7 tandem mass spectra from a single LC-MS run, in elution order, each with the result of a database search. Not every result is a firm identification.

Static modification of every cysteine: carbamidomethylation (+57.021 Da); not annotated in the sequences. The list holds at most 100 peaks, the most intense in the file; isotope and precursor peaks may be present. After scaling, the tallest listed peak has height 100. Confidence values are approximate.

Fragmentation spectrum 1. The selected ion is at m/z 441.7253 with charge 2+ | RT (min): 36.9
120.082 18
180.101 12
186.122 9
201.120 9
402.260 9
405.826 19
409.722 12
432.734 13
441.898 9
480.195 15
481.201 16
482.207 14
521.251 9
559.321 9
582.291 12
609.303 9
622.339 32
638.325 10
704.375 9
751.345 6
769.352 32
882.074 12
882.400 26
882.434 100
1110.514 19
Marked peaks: no ion series assigned
Best match: not identified
Neutral mass: 881.436 Da

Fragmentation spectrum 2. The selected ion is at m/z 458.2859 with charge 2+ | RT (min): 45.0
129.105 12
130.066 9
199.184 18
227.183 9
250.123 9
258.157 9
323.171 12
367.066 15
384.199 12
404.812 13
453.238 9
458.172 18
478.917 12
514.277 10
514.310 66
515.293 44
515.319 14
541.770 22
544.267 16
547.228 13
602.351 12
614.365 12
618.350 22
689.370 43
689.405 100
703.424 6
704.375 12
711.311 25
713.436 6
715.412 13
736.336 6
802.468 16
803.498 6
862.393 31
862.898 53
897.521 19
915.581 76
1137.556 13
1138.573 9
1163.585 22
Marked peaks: no ion series assigned
Best match: not identified
Neutral mass: 914.557 Da

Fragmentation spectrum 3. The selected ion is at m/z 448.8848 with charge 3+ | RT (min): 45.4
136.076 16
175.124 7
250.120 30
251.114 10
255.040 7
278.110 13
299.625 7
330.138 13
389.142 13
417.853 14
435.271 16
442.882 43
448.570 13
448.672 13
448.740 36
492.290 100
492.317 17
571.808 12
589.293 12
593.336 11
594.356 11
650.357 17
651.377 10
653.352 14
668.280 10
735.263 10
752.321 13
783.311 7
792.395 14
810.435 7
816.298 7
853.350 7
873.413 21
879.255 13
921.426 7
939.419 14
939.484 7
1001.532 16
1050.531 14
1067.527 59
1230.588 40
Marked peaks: no ion series assigned
Best match: unassigned
Neutral mass: 1343.633 Da

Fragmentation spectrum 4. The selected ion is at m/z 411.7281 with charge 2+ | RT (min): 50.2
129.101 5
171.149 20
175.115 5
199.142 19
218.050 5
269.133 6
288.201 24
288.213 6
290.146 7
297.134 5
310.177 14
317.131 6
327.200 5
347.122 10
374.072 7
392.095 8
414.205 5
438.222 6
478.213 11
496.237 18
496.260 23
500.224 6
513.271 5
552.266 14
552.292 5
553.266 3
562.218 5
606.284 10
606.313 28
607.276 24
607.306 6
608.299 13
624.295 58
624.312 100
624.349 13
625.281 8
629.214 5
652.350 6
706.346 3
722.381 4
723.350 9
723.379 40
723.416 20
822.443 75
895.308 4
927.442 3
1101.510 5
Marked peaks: no ion series assigned
Best match: not identified
Neutral mass: 821.442 Da

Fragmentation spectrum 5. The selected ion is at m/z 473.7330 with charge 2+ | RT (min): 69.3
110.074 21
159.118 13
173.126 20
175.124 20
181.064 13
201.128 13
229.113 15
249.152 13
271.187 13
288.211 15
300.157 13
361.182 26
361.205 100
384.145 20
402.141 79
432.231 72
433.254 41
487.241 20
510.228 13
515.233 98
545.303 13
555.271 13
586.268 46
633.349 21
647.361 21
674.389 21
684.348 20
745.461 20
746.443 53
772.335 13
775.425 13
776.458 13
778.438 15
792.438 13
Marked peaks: no ion series assigned
Best match: no reliable match
Neutral mass: 945.451 Da

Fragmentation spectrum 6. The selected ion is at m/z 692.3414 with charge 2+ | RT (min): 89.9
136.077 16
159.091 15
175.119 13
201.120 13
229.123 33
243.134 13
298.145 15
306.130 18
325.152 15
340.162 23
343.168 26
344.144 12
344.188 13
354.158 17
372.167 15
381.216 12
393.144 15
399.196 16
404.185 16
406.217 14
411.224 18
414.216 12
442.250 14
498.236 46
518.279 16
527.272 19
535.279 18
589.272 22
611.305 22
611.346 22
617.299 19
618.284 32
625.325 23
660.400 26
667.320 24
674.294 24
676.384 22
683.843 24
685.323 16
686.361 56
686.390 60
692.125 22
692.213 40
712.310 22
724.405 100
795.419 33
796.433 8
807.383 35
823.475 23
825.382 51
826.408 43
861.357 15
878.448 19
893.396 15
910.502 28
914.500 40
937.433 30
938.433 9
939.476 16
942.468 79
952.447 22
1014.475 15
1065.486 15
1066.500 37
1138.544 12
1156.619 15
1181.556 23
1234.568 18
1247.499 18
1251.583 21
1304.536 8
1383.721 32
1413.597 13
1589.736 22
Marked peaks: no ion series assigned
Best match: no reliable match
Neutral mass: 1382.668 Da

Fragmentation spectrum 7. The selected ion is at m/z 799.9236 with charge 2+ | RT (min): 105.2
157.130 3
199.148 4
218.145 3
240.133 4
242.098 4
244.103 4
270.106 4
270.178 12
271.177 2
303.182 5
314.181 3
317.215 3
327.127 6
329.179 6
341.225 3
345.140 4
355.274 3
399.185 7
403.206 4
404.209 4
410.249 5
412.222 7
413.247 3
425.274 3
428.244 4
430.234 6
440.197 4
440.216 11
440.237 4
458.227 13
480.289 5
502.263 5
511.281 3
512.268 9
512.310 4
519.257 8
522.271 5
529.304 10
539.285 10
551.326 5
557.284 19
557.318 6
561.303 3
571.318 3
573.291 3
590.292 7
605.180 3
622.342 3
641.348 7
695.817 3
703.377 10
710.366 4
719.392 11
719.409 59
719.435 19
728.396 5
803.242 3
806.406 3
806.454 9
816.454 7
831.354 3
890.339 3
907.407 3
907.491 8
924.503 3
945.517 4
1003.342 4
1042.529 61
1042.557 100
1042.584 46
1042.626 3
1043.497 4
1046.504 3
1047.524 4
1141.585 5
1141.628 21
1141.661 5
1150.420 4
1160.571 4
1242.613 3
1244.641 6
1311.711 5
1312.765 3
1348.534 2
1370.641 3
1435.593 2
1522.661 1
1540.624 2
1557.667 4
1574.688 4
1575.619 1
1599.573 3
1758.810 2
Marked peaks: no ion series assigned
Best match: unassigned
Neutral mass: 1597.833 Da

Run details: The analysed material came from Fasciola hepatica. Experimental condition: material: extracellular vesicles from excretory-secretory products; time: adult stage, 5 h culture; extract: gravity flow dialysis isolation. The peptides result from digestion with trypsin.